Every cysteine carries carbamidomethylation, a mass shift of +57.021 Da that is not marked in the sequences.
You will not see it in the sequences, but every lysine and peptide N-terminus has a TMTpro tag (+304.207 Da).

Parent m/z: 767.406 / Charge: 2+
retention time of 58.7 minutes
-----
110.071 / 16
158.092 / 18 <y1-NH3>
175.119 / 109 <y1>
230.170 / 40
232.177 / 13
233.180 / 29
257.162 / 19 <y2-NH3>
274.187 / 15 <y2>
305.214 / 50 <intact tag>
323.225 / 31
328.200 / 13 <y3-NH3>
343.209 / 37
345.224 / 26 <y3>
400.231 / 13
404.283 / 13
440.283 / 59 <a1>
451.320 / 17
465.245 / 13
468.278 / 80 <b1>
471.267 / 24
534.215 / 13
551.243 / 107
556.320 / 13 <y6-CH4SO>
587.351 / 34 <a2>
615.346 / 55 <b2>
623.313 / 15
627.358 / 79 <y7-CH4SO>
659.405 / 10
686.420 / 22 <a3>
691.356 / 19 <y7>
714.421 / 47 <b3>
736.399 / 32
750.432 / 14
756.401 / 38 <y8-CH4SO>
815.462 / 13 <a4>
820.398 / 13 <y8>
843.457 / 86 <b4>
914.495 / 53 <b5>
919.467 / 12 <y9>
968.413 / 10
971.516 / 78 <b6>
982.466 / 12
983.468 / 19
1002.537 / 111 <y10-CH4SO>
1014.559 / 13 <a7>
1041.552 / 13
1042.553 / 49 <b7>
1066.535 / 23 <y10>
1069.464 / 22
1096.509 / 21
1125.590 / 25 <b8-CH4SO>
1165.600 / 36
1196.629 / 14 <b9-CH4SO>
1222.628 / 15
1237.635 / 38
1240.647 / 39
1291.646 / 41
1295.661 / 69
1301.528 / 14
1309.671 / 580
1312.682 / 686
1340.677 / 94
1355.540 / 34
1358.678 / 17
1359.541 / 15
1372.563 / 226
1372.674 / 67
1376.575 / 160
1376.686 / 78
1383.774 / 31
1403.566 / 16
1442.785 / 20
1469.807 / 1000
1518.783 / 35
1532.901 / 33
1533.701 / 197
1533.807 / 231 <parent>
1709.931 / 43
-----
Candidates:
* YFVEAGAM(ox)AVR | 99%
Modified residues: oxidation on M8 | Formula: C63[13C]7H109N15[15N]2O19S | Calculated monoisotopic mass: 1532.7982 Da | Bonds covered: 10 of 10 | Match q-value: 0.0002 | Species: Rattus norvegicus | Order not shown by the fragments: none

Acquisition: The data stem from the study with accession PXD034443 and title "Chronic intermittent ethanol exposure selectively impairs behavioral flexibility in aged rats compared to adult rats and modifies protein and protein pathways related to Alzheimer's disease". Sample source (organism): Rattus norvegicus. Sample details: material: hippocampus; time: aged (70 weeks old at start); tmt mix: ethanol gavage and water gavage rats; fraction: 4. Protease for the digest: trypsin. Instrument = Q Exactive HF.